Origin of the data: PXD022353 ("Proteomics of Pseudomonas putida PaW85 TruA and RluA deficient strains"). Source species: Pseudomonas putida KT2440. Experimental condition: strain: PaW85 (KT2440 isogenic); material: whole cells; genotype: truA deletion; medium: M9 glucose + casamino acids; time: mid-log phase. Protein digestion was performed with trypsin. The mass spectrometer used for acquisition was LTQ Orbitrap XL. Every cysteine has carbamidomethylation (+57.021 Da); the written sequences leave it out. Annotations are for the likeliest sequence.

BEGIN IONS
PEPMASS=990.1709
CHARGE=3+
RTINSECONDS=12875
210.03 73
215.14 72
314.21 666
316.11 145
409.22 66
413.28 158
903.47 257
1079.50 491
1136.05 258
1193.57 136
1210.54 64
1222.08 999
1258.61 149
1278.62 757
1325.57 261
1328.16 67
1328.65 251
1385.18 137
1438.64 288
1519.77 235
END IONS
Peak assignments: 314.21: b(3); 316.11: internal EEG; 409.22: y(3); 413.28: b(4); 1079.50: y(19)^2+; 1136.05: y(20)^2+; 1193.57: y(21)^2+; 1222.08: y(22)^2+; 1278.62: y(23)^2+; 1328.16: y(24)^2+
Sequence: TVLVLGDIGELGQWAEEGHRQVGDYAR, probability 0.90
Elemental formula: C130H202N38O42; Calculated monoisotopic mass: 2967.4839 Da; Precursor mass error: +2.4 ppm; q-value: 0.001; Protein's organism: Pseudomonas putida; Precursor neutral mass: 2967.491 Da; Order not fixed by the main ion series: T1-L3, G9-D24, Y25-R27